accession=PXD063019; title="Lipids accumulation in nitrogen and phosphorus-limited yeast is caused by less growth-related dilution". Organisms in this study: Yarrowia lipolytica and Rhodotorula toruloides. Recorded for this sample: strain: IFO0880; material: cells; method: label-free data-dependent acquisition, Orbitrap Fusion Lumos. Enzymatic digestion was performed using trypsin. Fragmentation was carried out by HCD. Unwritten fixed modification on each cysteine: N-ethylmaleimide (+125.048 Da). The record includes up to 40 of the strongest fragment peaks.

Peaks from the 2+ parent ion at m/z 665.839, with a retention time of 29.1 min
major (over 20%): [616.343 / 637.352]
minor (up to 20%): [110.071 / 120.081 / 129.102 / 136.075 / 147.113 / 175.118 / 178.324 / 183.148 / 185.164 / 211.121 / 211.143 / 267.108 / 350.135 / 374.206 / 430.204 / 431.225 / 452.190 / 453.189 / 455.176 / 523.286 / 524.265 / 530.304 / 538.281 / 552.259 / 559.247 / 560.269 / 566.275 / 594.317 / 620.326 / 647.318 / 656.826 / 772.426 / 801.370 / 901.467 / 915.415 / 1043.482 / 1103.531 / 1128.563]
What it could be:
* ARSDEIENQLR: 99%
Bond coverage: 7 of 10; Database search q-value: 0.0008; Neutral mass: 1329.663 Da
Fragment assignments:
y1 175.118
b2-NH3 211.121
b4 430.204
y4 530.304
b5 559.247
y6 772.426
b7 801.370
y7 901.467
b8 915.415
b9 1043.482
y9 1103.531